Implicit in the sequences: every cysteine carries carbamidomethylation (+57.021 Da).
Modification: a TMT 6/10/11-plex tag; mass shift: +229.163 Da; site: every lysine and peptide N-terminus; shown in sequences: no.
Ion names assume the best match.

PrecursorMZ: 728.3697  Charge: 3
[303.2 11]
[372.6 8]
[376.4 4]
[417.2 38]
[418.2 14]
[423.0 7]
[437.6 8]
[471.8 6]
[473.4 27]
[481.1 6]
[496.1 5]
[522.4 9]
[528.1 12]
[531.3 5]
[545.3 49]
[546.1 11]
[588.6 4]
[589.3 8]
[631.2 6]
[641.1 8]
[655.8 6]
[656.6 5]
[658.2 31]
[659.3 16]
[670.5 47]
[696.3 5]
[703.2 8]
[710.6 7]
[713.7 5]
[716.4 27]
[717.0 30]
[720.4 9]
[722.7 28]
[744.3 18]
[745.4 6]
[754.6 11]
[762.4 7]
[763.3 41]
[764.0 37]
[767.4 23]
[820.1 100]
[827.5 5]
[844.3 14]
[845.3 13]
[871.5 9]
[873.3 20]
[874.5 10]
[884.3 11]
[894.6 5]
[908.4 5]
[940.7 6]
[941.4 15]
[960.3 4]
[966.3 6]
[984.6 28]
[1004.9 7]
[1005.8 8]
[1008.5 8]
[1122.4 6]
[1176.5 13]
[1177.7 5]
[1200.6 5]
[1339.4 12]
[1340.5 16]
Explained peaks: y2 +QR (303.2), y3 +N (417.2), y4 +Q (545.3), y5 +L (658.2), y6 +W (844.3), y8 +DY (1122.4), y10²⁺ +ST (655.8), y11²⁺ +E (720.4), b4 (631.2), b5 +L (744.3), b5²⁺ (372.6), b6 +E (873.3), b7 +S (960.3), b8²⁺ +T (531.3), b9 +D (1176.5), b9²⁺ (588.6), b10 +Y (1339.4), b10²⁺ (670.5), b11²⁺ +W (763.3), b12²⁺ +L (820.1), b13²⁺ +Q (884.3), b14²⁺ +N (941.4), b15²⁺ +Q (1004.9), y4-NH3 (528.1), y5-NH3 (641.1), b8-H2O²⁺ (522.4), a5 (716.4), y3 isotope (418.2), y4 isotope (546.1), y5 isotope (659.3), b5 isotope (745.4), b6 isotope (874.5), b9 isotope (1177.7)
Matches:
1. SNSLLESTDYWLQNQR (confidence 99%)
Modifications: only the fixed ones
Theoretical neutral mass: 2182.0858 Da
Backbone bonds with an ion: 12 of 15
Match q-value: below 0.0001
Protein: A-kinase anchor protein SPHKAP (Sphkap, Q6NSW3)
Position in protein: 48-63
Taxon: Mus musculus
Precursor neutral mass: 2182.087 Da

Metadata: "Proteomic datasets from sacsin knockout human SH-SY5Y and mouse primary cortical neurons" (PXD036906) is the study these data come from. Biological source: Mus musculus. The protein sample was treated with trypsin for digestion. The data were collected using CID fragmentation. The fragment scans are low resolution (about ±0.5 m/z).